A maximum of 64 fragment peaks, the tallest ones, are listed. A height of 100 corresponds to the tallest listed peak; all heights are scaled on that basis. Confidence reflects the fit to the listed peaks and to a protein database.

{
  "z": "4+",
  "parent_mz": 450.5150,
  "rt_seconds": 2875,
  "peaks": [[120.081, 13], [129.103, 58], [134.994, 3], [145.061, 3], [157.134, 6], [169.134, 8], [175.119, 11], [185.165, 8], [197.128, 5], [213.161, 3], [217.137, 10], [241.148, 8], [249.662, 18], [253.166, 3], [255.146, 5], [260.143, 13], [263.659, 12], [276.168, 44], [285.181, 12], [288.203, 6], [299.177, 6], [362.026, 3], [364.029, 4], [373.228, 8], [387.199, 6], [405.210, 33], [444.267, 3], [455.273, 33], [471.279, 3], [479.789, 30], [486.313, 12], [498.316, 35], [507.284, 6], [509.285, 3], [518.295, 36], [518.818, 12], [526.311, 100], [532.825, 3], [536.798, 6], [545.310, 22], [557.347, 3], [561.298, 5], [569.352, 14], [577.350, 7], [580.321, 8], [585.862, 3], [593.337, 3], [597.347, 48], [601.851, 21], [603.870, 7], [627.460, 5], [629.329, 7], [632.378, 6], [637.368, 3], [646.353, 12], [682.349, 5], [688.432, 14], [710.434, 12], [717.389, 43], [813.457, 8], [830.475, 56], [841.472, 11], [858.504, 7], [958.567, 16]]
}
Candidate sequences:
#1 IRANAALMKLAQLETR (prob. 99%)
Chemical formula: C77H139N25O22S
Theoretical neutral mass: 1798.0247 Da
Bond coverage: 12 of 15
Protein: Uncharacterized protein C19orf44 (C19orf44, Q9H6X5)
Neutral mass: 1798.031 Da
Annotated peaks: 175.12 -> y1 | 253.17 -> b2-NH3 | 255.15 -> b5-NH3++ | 260.14 -> internal MK | 263.66 -> b5++ | 276.17 -> y2 | 299.18 -> b6++ | 373.23 -> internal LMK | 387.20 -> y3-H2O | 405.21 -> y3 | 444.27 -> internal ALMK | 455.27 -> b4 | 471.28 -> y8-NH3++ | 479.79 -> y8++ | 486.31 -> internal LMKL | 498.32 -> a5 | 509.29 -> b5-NH3 | 518.30 -> y4 | 526.31 -> b5 | 532.83 -> b10-H2O++ | 536.80 -> y9-NH3++ | 545.31 -> y9++ | 569.35 -> a6 | 577.35 -> b11++ | 580.32 -> b6-NH3 | 593.34 -> y10-NH3++ | 597.35 -> b6 | 601.85 -> y10++ | 629.33 -> y5-NH3 | 632.38 -> b12-H2O++ | 637.37 -> y11++ | 646.35 -> y5 | 710.43 -> b7 | 717.39 -> y6 | 830.48 -> y7 | 841.47 -> b8 | 958.57 -> y8

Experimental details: Organism(s): Homo sapiens. For digestion, trypsin was used. Fragmentation was carried out by HCD.